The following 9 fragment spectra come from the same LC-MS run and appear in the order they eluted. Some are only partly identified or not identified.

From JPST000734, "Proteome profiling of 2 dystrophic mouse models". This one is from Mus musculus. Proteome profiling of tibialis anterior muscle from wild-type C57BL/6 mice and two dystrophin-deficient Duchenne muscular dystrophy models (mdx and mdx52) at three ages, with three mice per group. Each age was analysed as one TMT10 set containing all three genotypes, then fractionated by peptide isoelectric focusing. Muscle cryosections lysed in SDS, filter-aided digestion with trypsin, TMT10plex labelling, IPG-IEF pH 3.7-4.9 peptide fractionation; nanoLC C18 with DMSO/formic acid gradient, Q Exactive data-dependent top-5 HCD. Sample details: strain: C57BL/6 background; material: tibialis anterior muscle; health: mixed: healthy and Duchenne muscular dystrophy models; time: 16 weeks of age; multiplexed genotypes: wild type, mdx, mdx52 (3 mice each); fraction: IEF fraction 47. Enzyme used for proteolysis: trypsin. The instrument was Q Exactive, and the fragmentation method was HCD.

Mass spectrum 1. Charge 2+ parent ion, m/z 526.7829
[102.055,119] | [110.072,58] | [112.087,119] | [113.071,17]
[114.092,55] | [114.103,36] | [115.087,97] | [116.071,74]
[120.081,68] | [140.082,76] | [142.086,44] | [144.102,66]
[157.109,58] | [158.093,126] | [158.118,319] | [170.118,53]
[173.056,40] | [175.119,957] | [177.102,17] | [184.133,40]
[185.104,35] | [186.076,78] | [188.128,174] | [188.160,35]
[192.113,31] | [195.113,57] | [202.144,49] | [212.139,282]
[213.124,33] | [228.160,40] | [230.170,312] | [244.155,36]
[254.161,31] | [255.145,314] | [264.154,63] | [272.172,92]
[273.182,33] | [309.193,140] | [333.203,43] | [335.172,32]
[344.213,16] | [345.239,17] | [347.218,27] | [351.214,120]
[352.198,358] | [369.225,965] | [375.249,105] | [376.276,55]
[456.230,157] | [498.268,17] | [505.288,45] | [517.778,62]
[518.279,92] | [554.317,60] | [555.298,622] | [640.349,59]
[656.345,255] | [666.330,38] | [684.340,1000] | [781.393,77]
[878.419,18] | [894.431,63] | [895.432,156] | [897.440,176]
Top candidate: (+229.16)-D(-18.01)EVEPPR (prob. 80%); or (+229.16)-DE(-18.01)VEPPR (prob. 10%)
Taxon: Mus musculus
Interpreted peaks for the first candidate: immonium E = 102.055, immonium R-17 = 112.087, y(1)-18 = 157.109, y(1)-17 = 158.093, y(1) = 175.119, int PP = 195.113, cleaved tag = 230.170, y(2)-18 = 254.161, y(2)-17 = 255.145, y(2) = 272.172, y(3)-18 = 351.214, y(3)-17 = 352.198, y(3) = 369.225, b(2) = 456.230, y(4) = 498.268, p-18^2 = 517.778, b(3) = 555.298, a(4) = 656.345, b(4)-18 = 666.330, b(4) = 684.340, b(5) = 781.393

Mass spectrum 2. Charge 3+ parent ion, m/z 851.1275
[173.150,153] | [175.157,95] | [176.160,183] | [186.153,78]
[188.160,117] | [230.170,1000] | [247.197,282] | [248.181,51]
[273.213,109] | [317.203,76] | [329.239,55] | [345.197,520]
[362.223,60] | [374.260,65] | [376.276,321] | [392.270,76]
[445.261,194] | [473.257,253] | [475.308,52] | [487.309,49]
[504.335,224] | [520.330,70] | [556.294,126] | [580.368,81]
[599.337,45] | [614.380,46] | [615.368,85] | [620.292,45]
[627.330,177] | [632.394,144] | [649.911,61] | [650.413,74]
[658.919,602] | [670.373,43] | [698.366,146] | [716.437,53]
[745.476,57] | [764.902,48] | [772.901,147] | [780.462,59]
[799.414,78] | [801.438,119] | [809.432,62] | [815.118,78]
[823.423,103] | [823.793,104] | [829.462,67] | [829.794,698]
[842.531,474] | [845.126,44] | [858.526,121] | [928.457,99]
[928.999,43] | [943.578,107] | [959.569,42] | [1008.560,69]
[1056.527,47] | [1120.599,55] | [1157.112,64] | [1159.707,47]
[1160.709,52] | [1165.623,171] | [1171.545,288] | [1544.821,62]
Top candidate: (+229.16)-DQM(+15.99)AATEQDK(+229.16)TP(+15.99)LQQK(+229.16) (prob. 70%)
Interpreted peaks: cleaved tag = 230.170, a(1) = 317.203, b(1) = 345.197, y(1) = 376.276, a(2) = 445.261, b(2) = 473.257, y(2)-17 = 487.309, y(2) = 504.335, b(3)-64 = 556.294, y(3)-18 = 614.380, y(3)-17 = 615.368, b(3) = 620.292, b(4)-64 = 627.330, y(3) = 632.394, y(7)-18^2 = 649.911, y(7)-18^2 isotope = 650.413, y(7)^2 = 658.919, b(5)-64 = 698.366, y(8)^2 = 716.437, y(4) = 745.476, y(9)^2 = 780.462, b(6)-64 = 799.414, p-64^3 = 829.794, p-18^3 = 845.126, y(5) = 858.526, b(7)-64 = 928.457, y(6) = 959.569, b(9)-64 = 1171.545

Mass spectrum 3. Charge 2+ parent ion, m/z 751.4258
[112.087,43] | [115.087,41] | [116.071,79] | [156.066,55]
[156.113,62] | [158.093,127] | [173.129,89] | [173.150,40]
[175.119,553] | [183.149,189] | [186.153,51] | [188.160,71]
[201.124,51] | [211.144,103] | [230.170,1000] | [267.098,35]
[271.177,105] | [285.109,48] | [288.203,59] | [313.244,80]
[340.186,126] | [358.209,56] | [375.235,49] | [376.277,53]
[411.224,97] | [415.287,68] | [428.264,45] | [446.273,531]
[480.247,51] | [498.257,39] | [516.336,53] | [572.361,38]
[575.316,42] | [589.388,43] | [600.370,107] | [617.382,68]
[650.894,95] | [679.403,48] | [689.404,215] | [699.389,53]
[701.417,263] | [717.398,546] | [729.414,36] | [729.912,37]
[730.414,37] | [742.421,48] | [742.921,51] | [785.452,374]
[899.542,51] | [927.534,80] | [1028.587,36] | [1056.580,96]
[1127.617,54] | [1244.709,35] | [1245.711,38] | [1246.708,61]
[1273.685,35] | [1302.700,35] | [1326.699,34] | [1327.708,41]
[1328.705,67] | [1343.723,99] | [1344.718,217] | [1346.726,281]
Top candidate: (+229.16)-TTGK(+100.02)PIEASIR (prob. 90%)
PTMs: a TMT 6/10/11-plex tag on the N-terminus and succinylation on K4 | Order not fixed by the main ion series: T1-K4, P5-I6
Interpreted peaks: immonium R-17 = 112.087, y(1)-17 = 158.093, y(1) = 175.119, cleaved tag = 230.170, y(2)-17 = 271.177, y(2) = 288.203, int PIE = 340.186, y(3)-17 = 358.209, y(3) = 375.235, int PIEA = 411.224, y(4)-18 = 428.264, y(4) = 446.273, int PIEAS = 498.257, y(5) = 575.316, a(4) = 689.404, b(4)-18 = 699.389, b(4) = 717.398, p-18^2 = 742.421, p-18^2 isotope = 742.921, y(7) = 785.452, a(6) = 899.542, b(6) = 927.534, a(7) = 1028.587, b(7) = 1056.580, b(8) = 1127.617

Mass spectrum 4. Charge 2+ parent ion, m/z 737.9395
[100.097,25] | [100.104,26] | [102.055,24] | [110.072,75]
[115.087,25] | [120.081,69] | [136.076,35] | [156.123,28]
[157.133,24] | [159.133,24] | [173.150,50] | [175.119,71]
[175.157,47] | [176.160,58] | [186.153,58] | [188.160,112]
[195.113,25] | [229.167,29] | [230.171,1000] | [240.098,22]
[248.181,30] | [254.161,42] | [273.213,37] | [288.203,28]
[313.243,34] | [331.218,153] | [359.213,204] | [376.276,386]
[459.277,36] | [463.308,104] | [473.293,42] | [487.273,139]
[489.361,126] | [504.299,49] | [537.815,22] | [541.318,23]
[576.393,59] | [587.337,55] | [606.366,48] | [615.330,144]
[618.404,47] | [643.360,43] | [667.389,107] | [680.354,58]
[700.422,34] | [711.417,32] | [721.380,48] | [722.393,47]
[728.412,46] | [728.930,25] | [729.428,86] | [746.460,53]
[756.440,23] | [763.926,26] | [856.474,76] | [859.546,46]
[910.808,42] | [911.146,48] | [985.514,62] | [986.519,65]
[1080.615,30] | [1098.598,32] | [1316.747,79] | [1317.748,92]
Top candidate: (+229.16)-EQQLQELK(+229.16) at M+1 (prob. 99%)
PTMs: a TMT 6/10/11-plex tag on the N-terminus and a TMT 6/10/11-plex tag on K8 | Taxon: Mus musculus | Order not fixed by the main ion series: none
Interpreted peaks: immonium E = 102.055, cleaved tag = 230.171, a(1) = 331.218, b(1) = 359.213, y(1) = 376.276, a(2) = 459.277, b(2) = 487.273, y(2) = 489.361, a(3) = 587.337, b(3) = 615.330, y(3) = 618.404, a(4) = 700.422, b(4) = 728.412, p-17^2 = 728.930, y(4)-17 = 729.428, y(4) = 746.460, b(5) = 856.474, y(5) = 859.546, b(6) = 985.514, b(6) isotope = 986.519, b(7) = 1098.598

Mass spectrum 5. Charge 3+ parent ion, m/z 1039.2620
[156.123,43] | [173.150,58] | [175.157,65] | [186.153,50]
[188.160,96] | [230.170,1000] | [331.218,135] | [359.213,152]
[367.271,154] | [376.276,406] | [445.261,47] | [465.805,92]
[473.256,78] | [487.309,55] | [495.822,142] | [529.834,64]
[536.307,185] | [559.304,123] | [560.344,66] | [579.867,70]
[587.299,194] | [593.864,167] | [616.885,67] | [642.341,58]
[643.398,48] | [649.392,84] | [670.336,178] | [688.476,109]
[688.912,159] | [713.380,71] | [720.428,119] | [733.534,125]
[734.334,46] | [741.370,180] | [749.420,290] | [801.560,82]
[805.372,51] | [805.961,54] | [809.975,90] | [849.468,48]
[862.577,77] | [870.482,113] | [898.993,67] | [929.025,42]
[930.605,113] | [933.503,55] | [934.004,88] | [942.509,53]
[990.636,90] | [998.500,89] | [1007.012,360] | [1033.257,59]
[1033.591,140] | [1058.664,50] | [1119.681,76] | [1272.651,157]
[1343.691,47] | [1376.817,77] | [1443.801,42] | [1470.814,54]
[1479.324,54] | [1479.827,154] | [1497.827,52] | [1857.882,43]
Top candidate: (+229.16)-TK(+229.16)LEQQVD(-18.01)DLEGSLEQEK(+229.16)K(+229.16) (prob. 45%); or (+229.16)-TK(+229.16)LEQQVDD(-18.01)LEGSLEQEK(+229.16)K(+229.16) (prob. 45%)
Interpreted peaks for the first candidate: cleaved tag = 230.170, b(1) = 331.218, y(2)^2 = 367.271, y(1) = 376.276, b(4)^2 = 465.805, y(4)-17^2 = 487.309, y(4)^2 = 495.822, b(5)^2 = 529.834, y(5)^2 = 560.344, b(6)^2 = 593.864, y(6)^2 = 616.885, b(7)^2 = 643.398, b(2) = 688.476, y(8)^2 = 688.912, y(2) = 733.534, b(9)^2 = 749.420, b(3) = 801.560, b(10)^2 = 805.961, y(10)^2 = 809.975, y(3) = 862.577, b(11)^2 = 870.482, b(12)^2 = 898.993, b(4) = 930.605, b(13)-18^2 = 933.503, b(13)-17^2 = 934.004, b(13)^2 = 942.509, y(4) = 990.636, p-18^3 = 1033.257, p-17^3 = 1033.591, b(5) = 1058.664, y(5) = 1119.681, y(8) = 1376.817, b(9)-18 = 1479.827, b(9) = 1497.827

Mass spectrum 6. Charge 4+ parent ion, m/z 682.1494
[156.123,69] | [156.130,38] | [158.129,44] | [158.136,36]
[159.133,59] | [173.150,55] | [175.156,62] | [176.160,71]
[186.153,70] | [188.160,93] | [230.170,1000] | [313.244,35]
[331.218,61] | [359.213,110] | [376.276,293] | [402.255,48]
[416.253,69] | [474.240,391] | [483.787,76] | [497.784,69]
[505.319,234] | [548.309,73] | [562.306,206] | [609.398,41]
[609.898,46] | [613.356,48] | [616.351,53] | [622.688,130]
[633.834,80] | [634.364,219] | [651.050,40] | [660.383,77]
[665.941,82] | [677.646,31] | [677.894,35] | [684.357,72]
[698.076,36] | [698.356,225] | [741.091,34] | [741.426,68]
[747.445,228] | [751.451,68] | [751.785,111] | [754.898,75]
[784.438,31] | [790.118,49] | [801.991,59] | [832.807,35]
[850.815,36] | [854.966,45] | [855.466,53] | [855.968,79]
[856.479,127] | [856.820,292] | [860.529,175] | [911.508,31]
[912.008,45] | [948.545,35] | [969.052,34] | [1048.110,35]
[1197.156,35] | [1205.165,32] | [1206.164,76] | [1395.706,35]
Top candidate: (+229.16)-EDK(+229.16)YEE(+14.02)EIK(+229.16)LLEEK(+229.16) (prob. 80%); or (+229.16)-EDK(+229.16)YEEE(+14.02)IK(+229.16)LLEEK(+229.16) (prob. 5%)
Taxon: Mus musculus
Interpreted peaks for the first candidate: cleaved tag = 230.170, a(1) = 331.218, b(1) = 359.213, y(1) = 376.276, b(3)^2 = 416.253, b(2) = 474.240, b(4)^2 = 497.784, y(2) = 505.319, b(5)^2 = 562.306, y(6)^2 = 609.398, y(6)^2 isotope = 609.898, y(3)-18 = 616.351, b(9)^3 = 622.688, b(6)^2 = 633.834, y(3) = 634.364, b(10)^3 = 660.383, y(7)^2 = 665.941, p-18^4 = 677.646, p-17^4 = 677.894, b(11)^3 = 698.076, b(7)^2 = 698.356, b(12)^3 = 741.091, b(12)^3 isotope = 741.426, y(4) = 747.445, y(12)^3 = 751.451, y(12)^3 isotope = 751.785, b(8)^2 = 754.898, y(9)^2 = 801.991, y(5) = 860.529, b(7) = 1395.706

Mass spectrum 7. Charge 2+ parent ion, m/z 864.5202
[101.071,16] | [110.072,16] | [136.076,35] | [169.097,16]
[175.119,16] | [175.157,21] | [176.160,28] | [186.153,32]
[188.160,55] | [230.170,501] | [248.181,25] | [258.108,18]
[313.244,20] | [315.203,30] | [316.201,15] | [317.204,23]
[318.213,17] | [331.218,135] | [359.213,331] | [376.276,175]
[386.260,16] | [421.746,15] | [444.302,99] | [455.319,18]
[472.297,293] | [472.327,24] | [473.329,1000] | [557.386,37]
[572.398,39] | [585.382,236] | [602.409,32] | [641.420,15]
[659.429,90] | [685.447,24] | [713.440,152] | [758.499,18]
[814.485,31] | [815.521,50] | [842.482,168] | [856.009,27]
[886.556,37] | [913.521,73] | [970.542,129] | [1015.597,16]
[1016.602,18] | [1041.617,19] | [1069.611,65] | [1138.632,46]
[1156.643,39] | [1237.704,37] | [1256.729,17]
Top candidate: (+229.16)-ELLQEAGVSVPK(+229.16) (prob. 99%)
PTMs: a TMT 6/10/11-plex tag on the N-terminus and a TMT 6/10/11-plex tag on K12 | Taxon: Mus musculus | Order not fixed by the main ion series: none
Interpreted peaks: immonium Q = 101.071, cleaved tag = 230.170, int QE = 258.108, a(1) = 331.218, b(1) = 359.213, y(1) = 376.276, a(2) = 444.302, y(2)-18 = 455.319, b(2) = 472.297, y(2) = 473.329, a(3) = 557.386, y(3) = 572.398, b(3) = 585.382, y(4)-18 = 641.420, y(4) = 659.429, a(4) = 685.447, b(4) = 713.440, y(5) = 758.499, a(5) = 814.485, y(6) = 815.521, b(5) = 842.482, p-17^2 = 856.009, y(7) = 886.556, b(6) = 913.521, b(7) = 970.542, y(8) = 1015.597, y(8) isotope = 1016.602, a(8) = 1041.617, b(8) = 1069.611, b(9)-18 = 1138.632, b(9) = 1156.643, b(10)-18 = 1237.704

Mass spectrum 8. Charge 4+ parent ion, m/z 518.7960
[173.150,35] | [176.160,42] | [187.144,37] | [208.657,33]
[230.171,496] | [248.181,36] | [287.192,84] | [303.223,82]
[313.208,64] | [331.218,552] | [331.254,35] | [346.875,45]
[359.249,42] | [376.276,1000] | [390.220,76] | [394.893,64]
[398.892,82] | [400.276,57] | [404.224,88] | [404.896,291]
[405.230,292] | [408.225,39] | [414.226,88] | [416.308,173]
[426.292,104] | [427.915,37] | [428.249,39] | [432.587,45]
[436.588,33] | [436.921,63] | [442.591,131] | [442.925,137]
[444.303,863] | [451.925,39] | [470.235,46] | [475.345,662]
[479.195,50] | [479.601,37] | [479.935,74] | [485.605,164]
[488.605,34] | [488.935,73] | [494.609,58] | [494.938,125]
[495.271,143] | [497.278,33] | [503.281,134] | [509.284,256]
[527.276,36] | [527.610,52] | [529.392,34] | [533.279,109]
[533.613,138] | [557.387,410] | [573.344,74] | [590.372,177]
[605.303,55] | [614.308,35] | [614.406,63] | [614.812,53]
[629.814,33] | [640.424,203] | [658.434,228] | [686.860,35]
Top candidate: (+229.16)-TILTLTGVSSLEDVK(+229.16) plus a calcium ion in place of two protons (+37.947 Da), site not determined (prob. 90%)
Taxon: Mus musculus
Interpreted peaks: cleaved tag = 230.171, a(1) = 303.223, b(1) = 331.218, y(1)-17 = 359.249, y(1) = 376.276, a(2) = 416.308, b(2)-18 = 426.292, b(2) = 444.303, y(6)-18^2 = 470.235, y(2) = 475.345, a(3) = 529.392, b(3) = 557.387, y(3)-17 = 573.344, y(3) = 590.372, b(4)-18 = 640.424, b(4) = 658.434

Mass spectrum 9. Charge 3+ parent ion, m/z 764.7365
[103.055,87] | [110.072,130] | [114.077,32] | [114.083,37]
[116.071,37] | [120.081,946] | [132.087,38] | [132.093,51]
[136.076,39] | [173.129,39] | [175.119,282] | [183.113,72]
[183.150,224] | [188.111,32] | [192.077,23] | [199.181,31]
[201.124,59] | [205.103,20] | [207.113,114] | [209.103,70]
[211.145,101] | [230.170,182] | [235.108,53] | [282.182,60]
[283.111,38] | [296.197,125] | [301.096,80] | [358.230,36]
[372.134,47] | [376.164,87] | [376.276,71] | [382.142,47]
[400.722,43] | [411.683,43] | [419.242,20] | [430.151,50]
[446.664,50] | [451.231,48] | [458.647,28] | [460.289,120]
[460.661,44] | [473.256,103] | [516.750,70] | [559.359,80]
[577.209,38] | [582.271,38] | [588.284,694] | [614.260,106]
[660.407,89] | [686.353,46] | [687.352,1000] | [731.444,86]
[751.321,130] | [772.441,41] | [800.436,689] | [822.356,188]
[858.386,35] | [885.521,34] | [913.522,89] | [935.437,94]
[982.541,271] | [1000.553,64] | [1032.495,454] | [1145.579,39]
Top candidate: (+229.16)-QDDVLISFLPLAHM(+31.99)FER (prob. 90%)
PTMs: a TMT 6/10/11-plex tag on the N-terminus and dioxidation on M14 | Taxon: Mus musculus | Order not fixed by the main ion series: F15-E16
Interpreted peaks: immonium H = 110.072, immonium F = 120.081, int IS-28 = 173.129, y(1) = 175.119, int IS-18 = 183.113, int LP-28 = 183.150, int IS = 201.124, int SF-28 = 207.113, int AH = 209.103, int LP = 211.145, cleaved tag = 230.170, int SF = 235.108, int PLA = 282.182, int HM(+31.99) = 301.096, b(1) = 358.230, int AHM(+31.99) = 372.134, y(5)^2 = 376.164, y(6)^2 = 411.683, int PLAH = 419.242, y(3) = 451.231, b(2) = 473.256, y(8)^2 = 516.750, int HM(+31.99)FE = 577.209, int PLAHM(+31.99) = 582.271, b(3) = 588.284, y(4) = 614.260, b(4) = 687.352, y(5) = 751.321, a(5) = 772.441, b(5) = 800.436, y(6) = 822.356, a(6) = 885.521, b(6) = 913.522, y(7) = 935.437, b(7)-18 = 982.541, b(7) = 1000.553, y(8) = 1032.495, y(9) = 1145.579